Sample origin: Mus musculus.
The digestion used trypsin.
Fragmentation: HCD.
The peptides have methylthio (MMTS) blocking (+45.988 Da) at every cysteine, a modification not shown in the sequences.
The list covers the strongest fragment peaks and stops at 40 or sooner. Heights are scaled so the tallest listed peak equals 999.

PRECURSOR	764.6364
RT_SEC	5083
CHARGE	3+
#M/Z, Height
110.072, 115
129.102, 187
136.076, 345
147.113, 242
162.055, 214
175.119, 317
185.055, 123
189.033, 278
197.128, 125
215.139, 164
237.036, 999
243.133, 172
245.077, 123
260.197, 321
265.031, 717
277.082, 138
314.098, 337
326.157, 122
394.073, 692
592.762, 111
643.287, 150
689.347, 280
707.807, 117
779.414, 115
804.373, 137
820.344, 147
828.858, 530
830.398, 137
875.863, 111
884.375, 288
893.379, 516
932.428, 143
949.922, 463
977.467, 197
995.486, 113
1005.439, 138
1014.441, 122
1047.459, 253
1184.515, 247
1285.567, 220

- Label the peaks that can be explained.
  147.113 y(1)+ +K; 260.197 y(2)+ +L; 689.347 y(6)+; 804.373 y(7)+ +D; 932.428 y(8)+ +Q; 1047.459 y(9)+ +D; 1184.515 y(10)+ +H; 592.762 y(10)++; 1285.567 y(11)+ +T; 643.287 y(11)++; 707.807 y(12)++ +E; 828.858 y(14)++ +NQ; 893.379 y(15)++ +E; 949.922 y(16)++ +L; 1014.441 y(17)++ +E; 265.031 b(2)+ +DC; 394.073 b(3)+ +E; 129.102 y(1)-H2O+; 820.344 y(14)-NH3++; 884.375 y(15)-H2O++; 1005.439 y(17)-H2O++; 237.036 a(2)+; 215.139 internal EL-CO; 243.133 internal EL; 110.072 imm. H

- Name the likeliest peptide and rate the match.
  DCELENQETHDQDGNEELK
Match probability: 99%
Other possibilities: none in contention

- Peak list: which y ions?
  y1, y2, y6, y7, y8, y9, y10, y11, y12, y14, y15, y16 and y17.

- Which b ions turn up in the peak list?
  b2 and b3.

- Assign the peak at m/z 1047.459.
  Peak m/z 1047.459 -> y(9)+: the last 9 residues (DQDGNEELK), charge 1+.